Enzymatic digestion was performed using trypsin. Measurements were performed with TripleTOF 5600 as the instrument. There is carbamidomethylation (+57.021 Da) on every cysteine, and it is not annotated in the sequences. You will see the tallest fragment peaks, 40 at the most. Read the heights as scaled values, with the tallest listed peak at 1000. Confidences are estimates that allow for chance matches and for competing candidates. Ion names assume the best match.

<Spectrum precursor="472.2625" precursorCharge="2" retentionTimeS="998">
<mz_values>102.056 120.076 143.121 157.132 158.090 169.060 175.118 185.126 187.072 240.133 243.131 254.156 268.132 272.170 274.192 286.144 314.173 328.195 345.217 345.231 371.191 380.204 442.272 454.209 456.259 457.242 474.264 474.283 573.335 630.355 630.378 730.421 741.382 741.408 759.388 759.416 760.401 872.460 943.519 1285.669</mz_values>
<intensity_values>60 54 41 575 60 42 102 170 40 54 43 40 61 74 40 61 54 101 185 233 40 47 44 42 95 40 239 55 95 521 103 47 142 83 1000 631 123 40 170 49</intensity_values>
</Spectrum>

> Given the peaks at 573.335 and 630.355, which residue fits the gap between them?
The spacing comes out at 57.020. That corresponds to glycine (G), residue mass 57.021.

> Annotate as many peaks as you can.
175.12 = y(1) | 345.23 = y(3) | 474.26 = y(4) | 573.34 = y(5) | 630.36 = y(6) | 759.39 = y(7) | 380.20 = y(7)(2+) | 872.46 = y(8) | 185.13 = b(2) | 314.17 = b(3) | 371.19 = b(4) | 158.09 = y(1)-17 | 328.20 = y(3)-17 | 456.26 = y(4)-18 | 457.24 = y(4)-17 | 741.38 = y(7)-18 | 157.13 = a(2) | 943.52 = prec | 169.06 = int. EG-18 | 187.07 = int. EG | 243.13 = int. IE | 102.06 = E immonium | 760.40 = y(7) iso1

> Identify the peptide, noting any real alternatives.
AIEGVEGLR
ID confidence: confident
Lower-ranked matches: none found

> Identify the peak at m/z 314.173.
You are looking at b(3) at m/z 314.173, which corresponds to the first 3 residues (AIE), charge 1+.

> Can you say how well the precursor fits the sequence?
The theoretical m/z is 472.2640, which gives an error of -3.2 ppm.

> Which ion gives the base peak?
The peak at m/z 759.388 is y(7): the last 7 residues (EGVEGLR), charge 1+.

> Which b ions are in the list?
b2, b3 and b4.